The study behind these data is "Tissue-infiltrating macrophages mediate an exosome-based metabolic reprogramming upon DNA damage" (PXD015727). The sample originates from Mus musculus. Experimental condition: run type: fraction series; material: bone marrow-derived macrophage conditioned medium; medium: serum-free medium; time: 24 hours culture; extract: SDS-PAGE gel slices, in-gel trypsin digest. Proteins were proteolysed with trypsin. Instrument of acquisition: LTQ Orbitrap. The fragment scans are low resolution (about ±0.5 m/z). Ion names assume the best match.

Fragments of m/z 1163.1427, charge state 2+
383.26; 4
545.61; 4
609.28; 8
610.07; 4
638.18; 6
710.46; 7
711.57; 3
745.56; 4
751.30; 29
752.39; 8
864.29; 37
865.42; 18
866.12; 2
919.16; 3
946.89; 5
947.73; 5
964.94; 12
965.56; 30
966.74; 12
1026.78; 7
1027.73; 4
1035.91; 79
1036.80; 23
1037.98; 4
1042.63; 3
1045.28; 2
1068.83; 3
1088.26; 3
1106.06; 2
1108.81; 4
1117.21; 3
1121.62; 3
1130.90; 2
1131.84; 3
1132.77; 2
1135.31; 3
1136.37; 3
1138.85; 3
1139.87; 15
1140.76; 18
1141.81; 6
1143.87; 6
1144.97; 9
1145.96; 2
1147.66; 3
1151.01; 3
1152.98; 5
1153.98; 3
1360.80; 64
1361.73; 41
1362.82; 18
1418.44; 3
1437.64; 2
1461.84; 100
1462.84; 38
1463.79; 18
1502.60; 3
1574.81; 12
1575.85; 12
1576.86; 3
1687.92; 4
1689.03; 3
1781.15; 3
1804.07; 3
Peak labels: {"y7": 745.56, "y12": 1360.80, "y13 +T": 1461.84, "y14 +I": 1574.81, "y15 +I": 1687.92, "y19²⁺": 1035.91, "b6": 638.18, "b7 +I": 751.30, "b8 +I": 864.29, "b9 +T": 965.56, "b7+i": 752.39, "b8+i": 865.42, "b9+i": 966.74, "y12+i": 1361.73, "y13+i": 1462.84, "y14+i": 1575.85, "y15+i": 1689.03}
Call: (cam)-VVPVADIITPNQFEAELLSGR
Match probability: 40%
Neutral mass: 2324.271 Da